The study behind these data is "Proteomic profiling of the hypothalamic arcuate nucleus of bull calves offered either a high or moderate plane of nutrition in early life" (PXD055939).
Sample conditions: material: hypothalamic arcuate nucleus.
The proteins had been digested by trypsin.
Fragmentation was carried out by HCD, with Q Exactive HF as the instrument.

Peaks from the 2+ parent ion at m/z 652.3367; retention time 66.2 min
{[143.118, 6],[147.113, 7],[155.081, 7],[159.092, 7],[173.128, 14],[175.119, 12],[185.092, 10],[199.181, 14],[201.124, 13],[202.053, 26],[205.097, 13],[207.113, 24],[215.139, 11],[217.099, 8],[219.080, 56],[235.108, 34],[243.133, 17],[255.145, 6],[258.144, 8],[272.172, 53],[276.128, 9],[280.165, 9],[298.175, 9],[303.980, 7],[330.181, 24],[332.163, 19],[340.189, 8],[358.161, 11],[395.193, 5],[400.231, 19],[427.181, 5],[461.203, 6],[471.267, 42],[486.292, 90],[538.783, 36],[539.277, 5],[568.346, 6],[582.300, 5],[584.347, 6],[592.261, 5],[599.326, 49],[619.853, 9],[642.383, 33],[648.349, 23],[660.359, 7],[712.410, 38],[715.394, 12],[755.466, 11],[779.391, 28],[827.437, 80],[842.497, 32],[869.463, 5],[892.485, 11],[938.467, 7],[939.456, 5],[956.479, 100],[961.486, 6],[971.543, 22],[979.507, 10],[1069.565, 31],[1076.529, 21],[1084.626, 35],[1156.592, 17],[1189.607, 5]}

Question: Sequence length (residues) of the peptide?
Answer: Its length is 11 residues.

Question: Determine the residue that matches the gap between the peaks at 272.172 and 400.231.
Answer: The peaks are 128.059 apart, matching glutamine (Q) with residue mass 128.059.

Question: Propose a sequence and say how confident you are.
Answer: FSIEDLQAQPR
Conf.: almost certain

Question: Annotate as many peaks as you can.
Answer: internal-SI-CO 173.128 | y1 175.119 | internal-SI 201.124 | a2 207.113 | internal-IE-CO 215.139 | b2-H2O 217.099 | b2 235.108 | internal-IE 243.133 | y2-NH3 255.145 | y2 272.172 | b3-H2O 330.181 | internal-IED 358.161 | y3 400.231 | y4 471.267 | y5-NH3 582.300 | b5 592.261 | y5 599.326 | y6 712.410 | y7 827.437 | y8-H2O 938.467 | y8-NH3 939.456 | y8 956.479 | y9 1069.565 | y10 1156.592
Probably mixed in: AM(ox)LESIGVPLEK, 2+, precursor 651.85. Ions: y1 147.113 | b2 219.080 | b3 332.163 | b4 461.203 | y4 486.292 | y6 642.383 | y7 755.466 | y8 842.497 | y9 971.543 | y10 1084.626